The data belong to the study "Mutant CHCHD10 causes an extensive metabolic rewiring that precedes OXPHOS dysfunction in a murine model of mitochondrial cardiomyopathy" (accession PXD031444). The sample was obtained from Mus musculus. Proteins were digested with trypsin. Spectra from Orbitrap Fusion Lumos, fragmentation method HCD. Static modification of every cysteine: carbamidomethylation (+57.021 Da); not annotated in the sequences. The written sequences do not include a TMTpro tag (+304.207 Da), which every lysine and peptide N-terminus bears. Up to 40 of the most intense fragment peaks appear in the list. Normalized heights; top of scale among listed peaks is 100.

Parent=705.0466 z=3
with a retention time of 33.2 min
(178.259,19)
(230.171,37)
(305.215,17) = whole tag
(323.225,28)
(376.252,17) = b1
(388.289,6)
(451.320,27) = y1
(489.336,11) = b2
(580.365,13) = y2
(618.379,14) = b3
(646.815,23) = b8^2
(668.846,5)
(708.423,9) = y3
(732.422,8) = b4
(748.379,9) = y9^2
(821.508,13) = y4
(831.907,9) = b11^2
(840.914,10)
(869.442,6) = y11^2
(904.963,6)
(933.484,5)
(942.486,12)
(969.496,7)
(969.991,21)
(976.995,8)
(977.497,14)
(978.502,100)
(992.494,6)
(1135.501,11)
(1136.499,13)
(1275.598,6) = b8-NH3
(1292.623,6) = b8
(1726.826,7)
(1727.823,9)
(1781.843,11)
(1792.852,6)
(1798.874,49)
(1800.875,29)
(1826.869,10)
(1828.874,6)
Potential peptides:
1. ALENCREDLQEK (prob. 0.99)
Chemical formula: C76[13C]14H151N21[15N]4O30S
Calculated mass: 2112.1130 Da
Cleavages seen: 8 of 11
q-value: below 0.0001
Protein's organism: Mus musculus